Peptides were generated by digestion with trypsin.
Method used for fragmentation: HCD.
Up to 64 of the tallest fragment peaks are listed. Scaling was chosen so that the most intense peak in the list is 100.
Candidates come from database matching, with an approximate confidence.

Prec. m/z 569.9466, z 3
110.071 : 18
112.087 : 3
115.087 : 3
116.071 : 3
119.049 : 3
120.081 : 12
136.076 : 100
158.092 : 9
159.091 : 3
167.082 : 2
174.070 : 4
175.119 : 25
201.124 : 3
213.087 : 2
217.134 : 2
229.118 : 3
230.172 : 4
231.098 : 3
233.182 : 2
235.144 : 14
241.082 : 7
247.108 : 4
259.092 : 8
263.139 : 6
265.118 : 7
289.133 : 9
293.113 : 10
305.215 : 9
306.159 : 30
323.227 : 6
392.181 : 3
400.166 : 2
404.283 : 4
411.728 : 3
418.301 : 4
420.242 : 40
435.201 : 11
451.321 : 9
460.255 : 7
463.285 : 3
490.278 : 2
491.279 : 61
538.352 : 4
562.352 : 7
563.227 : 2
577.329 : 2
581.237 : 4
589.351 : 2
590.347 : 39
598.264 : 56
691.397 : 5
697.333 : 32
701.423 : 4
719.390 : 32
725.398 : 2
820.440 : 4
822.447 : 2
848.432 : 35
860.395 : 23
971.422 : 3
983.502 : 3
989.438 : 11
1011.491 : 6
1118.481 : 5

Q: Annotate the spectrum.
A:
| m/z | ion |
|---|---|
| 175.119 | y1 |
| 306.159 | y2 |
| 435.201 | y3 |
| 598.264 | y4 |
| 697.333 | y5 |
| 860.395 | y6 |
| 989.438 | y7 |
| 1118.481 | y8 |
| 420.242 | b1 |
| 491.279 | b2 |
| 590.347 | b3 |
| 719.390 | b4 |
| 848.432 | b5 |
| 1011.491 | b6 |
| 158.092 | y1-NH3 |
| 289.133 | y2-NH3 |
| 581.237 | y4-NH3 |
| 971.422 | y7-H2O |
| 463.285 | a2 |
| 562.352 | a3 |
| 691.397 | a4 |
| 820.440 | a5 |
| 983.502 | a6 |
| 201.124 | internal VE-CO |
| 229.118 | internal VE |
| 231.098 | internal EE-CO |
| 235.144 | internal YV-CO |
| 241.082 | internal EE-H2O |
| 259.092 | internal EE |
| 263.139 | internal YV |
| 265.118 | internal EY-CO |
| 293.113 | internal EY |
| 392.181 | internal EYV |
| 112.087 | Imm-R-NH3 |
| 136.076 | Imm-Y |
| 305.215 | cleaved tag |

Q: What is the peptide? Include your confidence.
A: (+304.21)-N(+0.98)AVEEYVYEMR, probability 99%